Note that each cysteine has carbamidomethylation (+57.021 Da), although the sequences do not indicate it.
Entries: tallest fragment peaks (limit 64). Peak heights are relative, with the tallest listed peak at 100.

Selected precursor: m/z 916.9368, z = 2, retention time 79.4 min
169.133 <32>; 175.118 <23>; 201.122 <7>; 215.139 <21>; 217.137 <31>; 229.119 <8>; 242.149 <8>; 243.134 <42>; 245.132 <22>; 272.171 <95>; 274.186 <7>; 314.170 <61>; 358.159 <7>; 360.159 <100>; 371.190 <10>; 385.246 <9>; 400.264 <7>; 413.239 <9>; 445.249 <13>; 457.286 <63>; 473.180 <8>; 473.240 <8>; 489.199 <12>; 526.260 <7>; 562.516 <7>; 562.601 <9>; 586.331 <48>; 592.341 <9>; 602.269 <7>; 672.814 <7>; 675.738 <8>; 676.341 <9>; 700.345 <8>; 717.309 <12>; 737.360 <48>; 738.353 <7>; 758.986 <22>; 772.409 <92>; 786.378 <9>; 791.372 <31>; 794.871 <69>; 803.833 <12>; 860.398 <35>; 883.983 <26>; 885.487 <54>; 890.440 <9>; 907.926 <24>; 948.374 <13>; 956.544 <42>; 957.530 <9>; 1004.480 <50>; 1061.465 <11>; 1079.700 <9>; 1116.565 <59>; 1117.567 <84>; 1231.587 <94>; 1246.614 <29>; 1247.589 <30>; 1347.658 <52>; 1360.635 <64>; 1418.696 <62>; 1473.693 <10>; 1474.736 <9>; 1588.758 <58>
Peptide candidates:
  LMDLEDCALWEGKPR [very strong]
PTMs: only the fixed ones
Protein match: MAX gene-associated protein (MGA, Q8IWI9)
Interpreted peaks:
169.133 <32> "?"; 175.118 <23> "y1"; 201.122 <7> "internal DL-CO"; 215.139 <21> "internal LE-CO"; 217.137 <31> "a2"; 229.119 <8> "internal DL"; 242.149 <8> "?"; 243.134 <42> "internal LE"; 245.132 <22> "b2"; 272.171 <95> "y2"; 274.186 <7> "?"; 314.170 <61> "?"; 358.159 <7> "internal DLE"; 360.159 <100> "b3"; 371.190 <10> "?"; 385.246 <9> "?"; 400.264 <7> "y3"; 413.239 <9> "?"; 445.249 <13> "a4"; 457.286 <63> "y4"; 473.180 <8> "?"; 473.240 <8> "b4"; 489.199 <12> "internal MDLE"; 526.260 <7> "?"; 562.516 <7> "?"; 562.601 <9> "?"; 586.331 <48> "y5"; 592.341 <9> "?"; 602.269 <7> "?"; 672.814 <7> "?"; 675.738 <8> "?"; 676.341 <9> "?"; 700.345 <8> "?"; 717.309 <12> "b6"; 737.360 <48> "y12++"; 738.353 <7> "?"; 758.986 <22> "?"; 772.409 <92> "y6"; 786.378 <9> "?"; 791.372 <31> "?"; 794.871 <69> "y13++"; 803.833 <12> "?"; 860.398 <35> "y14++"; 883.983 <26> "?"; 885.487 <54> "y7"; 890.440 <9> "?"; 907.926 <24> "prec-H2O++"; 948.374 <13> "b8"; 956.544 <42> "y8"; 957.530 <9> "?"; 1004.480 <50> "?"; 1061.465 <11> "b9"; 1079.700 <9> "?"; 1116.565 <59> "y9"; 1117.567 <84> "?"; 1231.587 <94> "y10"; 1246.614 <29> "?"; 1247.589 <30> "?"; 1347.658 <52> "?"; 1360.635 <64> "y11"; 1418.696 <62> "?"; 1473.693 <10> "y12"; 1474.736 <9> "?"; 1588.758 <58> "y13"

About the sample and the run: Source organism: Homo sapiens. Conditions of this sample: strain: U2OS; treatment: hydroxyurea; time: 24 h; extract: His10-SUMO-2 conjugate purification (denaturing). Protein digestion was performed with trypsin. Spectra were acquired by HCD fragmentation.